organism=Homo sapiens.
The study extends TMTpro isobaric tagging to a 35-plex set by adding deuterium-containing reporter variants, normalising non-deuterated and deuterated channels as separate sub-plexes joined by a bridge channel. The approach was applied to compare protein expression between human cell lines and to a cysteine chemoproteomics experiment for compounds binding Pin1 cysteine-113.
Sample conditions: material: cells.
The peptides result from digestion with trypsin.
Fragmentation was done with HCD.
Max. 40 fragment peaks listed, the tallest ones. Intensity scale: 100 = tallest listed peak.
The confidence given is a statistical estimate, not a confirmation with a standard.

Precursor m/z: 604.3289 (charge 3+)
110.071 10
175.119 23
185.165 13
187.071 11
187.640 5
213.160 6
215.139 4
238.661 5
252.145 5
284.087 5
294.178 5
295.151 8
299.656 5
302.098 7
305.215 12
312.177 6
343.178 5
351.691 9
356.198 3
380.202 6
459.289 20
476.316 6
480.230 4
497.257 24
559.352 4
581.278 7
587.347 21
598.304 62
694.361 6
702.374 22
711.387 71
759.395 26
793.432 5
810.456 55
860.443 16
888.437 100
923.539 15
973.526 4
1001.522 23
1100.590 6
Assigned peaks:
* 175.119 = y1
* 312.177 = y2
* 497.257 = y4
* 598.304 = y5
* 299.656 = y5++
* 711.387 = y6
* 356.198 = y6++
* 810.456 = y7
* 923.539 = y8
* 459.289 = b2
* 587.347 = b3
* 702.374 = b4
* 759.395 = b5
* 888.437 = b6
* 1001.522 = b7
* 1100.590 = b8
* 295.151 = y2-NH3
* 480.230 = y4-NH3
* 581.278 = y5-NH3
* 694.361 = y6-NH3
* 793.432 = y7-NH3
* 559.352 = a3
* 860.443 = a6
* 973.526 = a7
* 185.165 = int. IV-CO
* 187.071 = int. GE
* 213.160 = int. IV
* 215.139 = int. IT
* 284.087 = int. DGE-H2O
* 302.098 = int. DGE
* 110.071 = immonium H
* 305.215 = cleaved tag
Candidate: [TMTpro]-PGQDGEIVITGQHR, probability 99%
Molecular formula: C71[13C]7H128N22[15N]2O25; Theoretical neutral mass: 1809.9658 Da; Error: -0.5 ppm; Bond coverage: 11 of 13; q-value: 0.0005; Source protein: Activating signal cointegrator 1 complex subunit 1 (ASCC1, Q8N9N2); Observed mass: 1809.965 Da